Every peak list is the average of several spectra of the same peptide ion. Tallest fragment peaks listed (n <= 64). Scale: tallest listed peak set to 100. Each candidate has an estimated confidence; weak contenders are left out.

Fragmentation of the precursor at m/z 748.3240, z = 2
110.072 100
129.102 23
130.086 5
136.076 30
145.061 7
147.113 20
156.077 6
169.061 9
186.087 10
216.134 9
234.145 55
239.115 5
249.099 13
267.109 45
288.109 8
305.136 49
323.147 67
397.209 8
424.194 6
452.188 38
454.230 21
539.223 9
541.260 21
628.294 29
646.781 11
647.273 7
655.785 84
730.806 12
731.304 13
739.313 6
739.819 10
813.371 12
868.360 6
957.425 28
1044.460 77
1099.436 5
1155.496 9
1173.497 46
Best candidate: GQHESGSGQSSGYSK
Probability: 0.99
Modifications: none
Elemental formula: C59H90N20O26
Calculated mass: 1494.6335 Da
Intensity explained: 96%
Source protein: Hornerin (HRNR, Q86YZ3)
Organism: Homo sapiens
Fragment annotation: [(110.072, "imm. H"), (655.785, "y(13)++"), (1044.460, "y(11)+"), (323.147, "b(3)+"), (234.145, "y(2)+"), (305.136, "b(3)-H2O+"), (1173.497, "y(12)+"), (267.109, "HE internal"), (452.188, "b(4)+"), (136.076, "imm. Y"), (628.294, "y(6)+"), (957.425, "y(10)+"), (129.102, "y(1)-H2O+"), (454.230, "y(4)+"), (541.260, "y(5)+"), (147.113, "y(1)+"), (249.099, "HE-H2O internal"), (813.371, "y(8)+"), (646.781, "y(13)-H2O++"), (739.819, "prec-H2O++ isotope"), (186.087, "b(2)+"), (1155.496, "y(12)-H2O+"), (539.223, "b(5)+"), (169.061, "b(2)-NH3+"), (216.134, "y(2)-H2O+"), (397.209, "y(3)+"), (647.273, "y(13)-NH3++"), (145.061, "SG internal"), (424.194, "a(4)+"), (868.360, "b(9)+"), (739.313, "prec-H2O++"), (1099.436, "b(12)+"), (130.086, "y(1)-NH3+"), (239.115, "HE-CO internal")]

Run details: Biological source: Homo sapiens. Fragmentation mode: HCD.